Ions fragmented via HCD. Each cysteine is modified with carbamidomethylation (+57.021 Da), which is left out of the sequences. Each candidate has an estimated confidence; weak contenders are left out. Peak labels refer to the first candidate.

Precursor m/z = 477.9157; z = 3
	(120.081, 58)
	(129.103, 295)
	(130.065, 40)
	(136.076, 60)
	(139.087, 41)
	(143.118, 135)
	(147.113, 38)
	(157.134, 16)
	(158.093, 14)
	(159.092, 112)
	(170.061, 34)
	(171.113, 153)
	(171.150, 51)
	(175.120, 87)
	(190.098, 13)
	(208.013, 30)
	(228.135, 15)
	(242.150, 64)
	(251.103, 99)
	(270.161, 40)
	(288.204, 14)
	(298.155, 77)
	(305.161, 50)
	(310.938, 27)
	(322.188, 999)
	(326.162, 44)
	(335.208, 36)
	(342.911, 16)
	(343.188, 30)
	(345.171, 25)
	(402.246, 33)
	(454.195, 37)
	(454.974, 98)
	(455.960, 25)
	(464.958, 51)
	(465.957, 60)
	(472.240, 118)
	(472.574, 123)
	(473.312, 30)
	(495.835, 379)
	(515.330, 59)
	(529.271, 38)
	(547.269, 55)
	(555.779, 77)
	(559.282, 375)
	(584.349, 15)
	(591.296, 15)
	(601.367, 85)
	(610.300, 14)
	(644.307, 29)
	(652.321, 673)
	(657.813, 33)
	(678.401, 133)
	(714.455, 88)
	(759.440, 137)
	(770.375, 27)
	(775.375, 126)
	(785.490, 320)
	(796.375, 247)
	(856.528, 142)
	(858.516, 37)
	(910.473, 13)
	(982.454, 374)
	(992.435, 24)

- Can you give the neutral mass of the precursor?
  Result 1430.725 Da; calc: (m/z − 1.00728) × 3.

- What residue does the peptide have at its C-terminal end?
  Arginine, written R.

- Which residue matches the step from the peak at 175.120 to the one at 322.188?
  The spacing comes out at 147.068. That corresponds to phenylalanine (F), residue mass 147.068.

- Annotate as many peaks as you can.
  175.120 is y(1) +R; 322.188 is y(2) +F; 775.375 is y(7); 559.282 is y(9)²⁺ +WR; 652.321 is y(10)²⁺ +W; 158.093 is b(2)²⁺ +KW; 555.779 is b(9)²⁺; 305.161 is y(2)-NH3; 298.155 is b(2)-NH3; 547.269 is b(9)-NH3²⁺; 472.240 is prec-NH3³⁺; 343.188 is int(WR); 454.195 is int(PSGPD); 529.271 is int(WWR); 120.081 is imm F; 159.092 is imm W; 472.574 is prec-NH3³⁺ iso1

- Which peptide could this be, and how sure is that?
  KWWRPSGPDFR (very high, 99%)

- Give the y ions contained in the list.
  y1, y2, y7, y9 and y10.